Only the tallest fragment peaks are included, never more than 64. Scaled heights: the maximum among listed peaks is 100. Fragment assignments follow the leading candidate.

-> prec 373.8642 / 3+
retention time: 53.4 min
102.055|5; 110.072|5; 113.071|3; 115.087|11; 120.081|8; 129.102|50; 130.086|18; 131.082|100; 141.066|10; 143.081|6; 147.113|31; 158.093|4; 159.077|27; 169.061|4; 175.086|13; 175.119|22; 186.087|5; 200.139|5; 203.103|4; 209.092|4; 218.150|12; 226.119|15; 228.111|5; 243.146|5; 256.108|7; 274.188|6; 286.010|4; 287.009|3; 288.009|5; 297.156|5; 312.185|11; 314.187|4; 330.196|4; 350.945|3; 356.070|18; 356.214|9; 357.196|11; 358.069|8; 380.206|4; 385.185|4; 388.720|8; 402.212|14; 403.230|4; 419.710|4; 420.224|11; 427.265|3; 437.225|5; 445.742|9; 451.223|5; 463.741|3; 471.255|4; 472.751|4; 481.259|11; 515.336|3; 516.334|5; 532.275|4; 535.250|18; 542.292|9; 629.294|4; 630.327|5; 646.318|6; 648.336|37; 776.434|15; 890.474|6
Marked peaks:
internal AA-CO	115.09
y1-H2O	129.10
y1-NH3	130.09
a2	131.08
b2-H2O	141.07
internal AA	143.08
y1	147.11
internal AN-CO	158.09
b2	159.08
internal AN	186.09
y2-H2O	200.14
y2	218.15
internal NK	243.15
y6-NH3^2	380.21
y6^2	388.72
y3-H2O	402.21
y3	420.22
internal ANKL	427.27
y7-NH3^2	437.23
y7^2	445.74
internal NKLD	471.26
y8-NH3^2	472.75
y8^2	481.26
y4	535.25
y5-H2O	630.33
y5	648.34
y6	776.43
y7	890.47
Best match: SAANKLDW[+15.9949]AK
Reliability: 90%
Other contenders: none
Mods: oxidation on W8; Elemental formula: C49H78N14O16; Theoretical neutral mass: 1118.5720 Da; Explained intensity: 65%; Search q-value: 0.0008; Source protein: ATP synthase subunit d, mitochondrial (ATP7, P30902); Position in protein: 6-15; Organism: Saccharomyces cerevisiae; Observed mass: 1118.571 Da; Residues whose order the peaks leave open: S1-A2

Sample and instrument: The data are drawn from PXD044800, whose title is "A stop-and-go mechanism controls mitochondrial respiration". The sample was sourced from Saccharomyces cerevisiae. Sample details: material: mitochondria. Enzymatic digestion was performed using trypsin. Instrument for these spectra: Orbitrap Exploris 480.